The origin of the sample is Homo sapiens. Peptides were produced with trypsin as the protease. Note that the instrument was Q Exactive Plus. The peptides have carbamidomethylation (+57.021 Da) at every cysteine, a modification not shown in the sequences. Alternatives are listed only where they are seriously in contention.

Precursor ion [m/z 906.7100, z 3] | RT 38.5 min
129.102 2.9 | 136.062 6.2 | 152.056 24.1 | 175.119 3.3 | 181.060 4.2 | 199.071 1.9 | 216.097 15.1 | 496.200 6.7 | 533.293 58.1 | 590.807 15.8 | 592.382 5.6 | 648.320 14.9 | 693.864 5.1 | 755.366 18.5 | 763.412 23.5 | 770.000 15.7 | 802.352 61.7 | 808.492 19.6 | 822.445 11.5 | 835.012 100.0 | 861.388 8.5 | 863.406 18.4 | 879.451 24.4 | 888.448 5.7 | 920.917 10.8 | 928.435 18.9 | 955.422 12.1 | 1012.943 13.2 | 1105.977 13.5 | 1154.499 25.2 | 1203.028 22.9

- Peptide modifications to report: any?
  Yes, namely phosphorylation on S8.

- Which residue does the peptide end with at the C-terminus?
  Valine, i.e. V.

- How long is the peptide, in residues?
  It contains 25 residues.

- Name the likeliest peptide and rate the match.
  SQPPGEDS(ph)DTDVDDDSRPPGRPAEV 0.99

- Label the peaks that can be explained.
  199.071 (b2-NH3), 216.097 (b2), 496.200 (internal PPGED), 533.293 (y10^2), 590.807 (y11^2), 648.320 (y12^2), 755.366 (y14^2), 822.445 (y8), 835.012 (y23^3), 863.406 (y16^2), 920.917 (y17^2), 955.422 (y18-H3PO4^2), 1012.943 (y19-H3PO4^2), 1105.977 (y21-H3PO4^2), 1154.499 (y22-H3PO4^2), 1203.028 (y23-H3PO4^2)